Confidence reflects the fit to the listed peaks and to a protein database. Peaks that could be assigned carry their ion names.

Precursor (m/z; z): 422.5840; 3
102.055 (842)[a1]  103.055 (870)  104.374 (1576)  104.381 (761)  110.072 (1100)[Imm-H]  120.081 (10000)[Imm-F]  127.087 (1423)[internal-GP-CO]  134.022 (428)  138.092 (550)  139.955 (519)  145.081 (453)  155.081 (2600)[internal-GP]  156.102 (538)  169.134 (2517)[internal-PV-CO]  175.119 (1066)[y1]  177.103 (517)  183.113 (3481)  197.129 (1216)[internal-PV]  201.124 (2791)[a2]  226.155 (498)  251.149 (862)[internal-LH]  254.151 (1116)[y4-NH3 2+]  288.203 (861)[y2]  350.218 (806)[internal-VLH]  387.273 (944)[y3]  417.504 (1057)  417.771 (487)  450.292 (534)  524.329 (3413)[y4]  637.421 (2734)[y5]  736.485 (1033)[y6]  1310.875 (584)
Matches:
1. EVFGPVLHVLR | 99%
Modified residues: none
Chemical formula: C60H96N16O14
Theoretical neutral mass: 1264.7292 Da
Mass error: +0.8 ppm
Backbone bonds with an ion: 6 of 10
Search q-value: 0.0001
From protein: Bifunctional protein PutA (L490_1821, A0ABR4RCS8)
Position in protein: 1009-1019
Protein's organism: Bordetella bronchiseptica
Neutral mass: 1264.730 Da
Residues whose order the peaks leave open: E1-P5

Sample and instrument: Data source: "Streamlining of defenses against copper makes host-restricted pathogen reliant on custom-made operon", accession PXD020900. The material is from Bordetella bronchiseptica. The study examines how Bordetella species cope with copper excess. Bacteria grown in Stainer-Scholte medium with or without 2 mM CuSO4 were analysed by shotgun proteomics of soluble and insoluble fractions to find copper-induced proteins. Sample conditions: material: cells; medium: Stainer-Scholte medium. The protease here was trypsin. The mass spectrometer was Q Exactive.